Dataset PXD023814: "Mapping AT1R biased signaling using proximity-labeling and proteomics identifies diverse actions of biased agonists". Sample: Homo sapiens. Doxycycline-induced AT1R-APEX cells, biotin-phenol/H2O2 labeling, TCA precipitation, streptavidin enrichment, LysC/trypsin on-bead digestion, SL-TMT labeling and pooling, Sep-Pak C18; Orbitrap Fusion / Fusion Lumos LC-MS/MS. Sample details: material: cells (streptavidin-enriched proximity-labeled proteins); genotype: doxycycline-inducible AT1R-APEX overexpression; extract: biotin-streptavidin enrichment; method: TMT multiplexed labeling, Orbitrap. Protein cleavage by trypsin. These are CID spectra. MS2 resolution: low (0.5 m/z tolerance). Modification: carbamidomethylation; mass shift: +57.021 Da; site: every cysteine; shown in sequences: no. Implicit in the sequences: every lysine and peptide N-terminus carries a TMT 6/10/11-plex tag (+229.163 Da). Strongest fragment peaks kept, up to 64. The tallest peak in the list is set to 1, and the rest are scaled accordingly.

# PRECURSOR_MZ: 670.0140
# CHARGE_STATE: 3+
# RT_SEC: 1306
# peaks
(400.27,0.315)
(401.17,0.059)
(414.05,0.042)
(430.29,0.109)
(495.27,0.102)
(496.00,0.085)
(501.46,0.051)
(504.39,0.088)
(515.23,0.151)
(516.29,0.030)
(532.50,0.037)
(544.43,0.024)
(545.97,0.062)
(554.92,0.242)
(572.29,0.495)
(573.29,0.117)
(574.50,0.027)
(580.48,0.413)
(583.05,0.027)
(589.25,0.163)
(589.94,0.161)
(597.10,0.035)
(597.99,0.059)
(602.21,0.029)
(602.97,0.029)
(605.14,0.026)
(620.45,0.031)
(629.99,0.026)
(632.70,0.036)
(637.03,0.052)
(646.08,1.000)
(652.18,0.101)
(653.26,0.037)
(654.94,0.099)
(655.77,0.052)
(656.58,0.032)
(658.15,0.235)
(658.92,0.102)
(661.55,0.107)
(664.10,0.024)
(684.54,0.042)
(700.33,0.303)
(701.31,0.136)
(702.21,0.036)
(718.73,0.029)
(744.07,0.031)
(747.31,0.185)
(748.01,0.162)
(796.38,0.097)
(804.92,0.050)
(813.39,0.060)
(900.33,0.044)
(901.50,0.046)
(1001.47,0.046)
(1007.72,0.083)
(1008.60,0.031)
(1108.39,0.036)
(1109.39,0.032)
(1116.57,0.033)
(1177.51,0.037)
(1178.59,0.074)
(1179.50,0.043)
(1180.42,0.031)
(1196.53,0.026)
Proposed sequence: TVPESTYTSIQGDPQR
Certainty: 0.99
Theoretical neutral mass: 2007.0112 Da
Intensity explained: 57%
Protein's organism: Homo sapiens
Observed mass: 2007.020 Da
Termini: one end was not made by the enzyme
Residues whose order the peaks leave open: T1-V2, P3-Y7, P14-R16
Explained peaks:
646.08: b10-H2O 2+
572.29: y5
400.27: y3
700.33: y6
554.92: b8 2+
747.31: b12 2+
589.25: b9-H2O 2+
515.23: y4
701.31: y6 iso1
573.29: y5 iso1
430.29: b2
654.94: b10 2+
796.38: y7-NH3 or b13-H2O 2+
504.39: b7 2+
813.39: y7
401.17: y3 iso1
501.46: y9 2+
804.92: b13 2+
1001.47: y9
516.29: y4 iso1